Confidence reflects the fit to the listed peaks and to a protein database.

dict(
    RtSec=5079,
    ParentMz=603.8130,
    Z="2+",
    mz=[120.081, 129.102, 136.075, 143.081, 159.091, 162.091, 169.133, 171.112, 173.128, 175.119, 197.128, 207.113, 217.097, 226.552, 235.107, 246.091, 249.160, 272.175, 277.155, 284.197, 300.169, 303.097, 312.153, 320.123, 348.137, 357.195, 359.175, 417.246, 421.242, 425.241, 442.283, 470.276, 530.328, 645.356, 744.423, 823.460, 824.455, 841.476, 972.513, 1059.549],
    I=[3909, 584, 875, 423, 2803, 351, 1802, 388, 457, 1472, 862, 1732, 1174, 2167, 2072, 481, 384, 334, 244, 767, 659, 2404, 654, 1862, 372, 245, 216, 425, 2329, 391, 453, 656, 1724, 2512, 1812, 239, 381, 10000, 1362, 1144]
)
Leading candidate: FSMPVDILER (prob. 0.99)
Modified residues: none
Calculated monoisotopic mass: 1205.6114 Da
Explained intensity: 68%
Protein: Acetamidase/formamidase (Ferpe_0733, H9UBG0)
Position in protein: 286-295
Precursor neutral mass: 1205.611 Da
Order not shown by the fragments: L8-E9
Annotation: 120.081: imm(F), 169.133: internal PV-CO, 175.119: y1, 197.128: internal PV, 207.113: a2, 217.097: b2-H2O, 235.107: b2, 312.153: internal PVD, 348.137: b3-H2O, 417.246: y3, 421.242: y7 2+, 425.241: internal PVDI, 530.328: y4, 645.356: y5, 744.423: y6, 823.460: y7-H2O, 824.455: y7-NH3, 841.476: y7, 972.513: y8, 1059.549: y9

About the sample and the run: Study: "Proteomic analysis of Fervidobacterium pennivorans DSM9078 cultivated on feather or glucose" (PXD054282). Sampled organism(s): Fervidobacterium pennivorans DSM 9078. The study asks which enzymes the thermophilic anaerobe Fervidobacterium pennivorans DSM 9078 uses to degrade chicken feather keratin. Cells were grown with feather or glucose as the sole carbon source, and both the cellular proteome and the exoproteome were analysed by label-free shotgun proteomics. The sample: strain: DSM 9078; genome: CP003260. The sample was digested using trypsin. Data acquired on Orbitrap Exploris 480.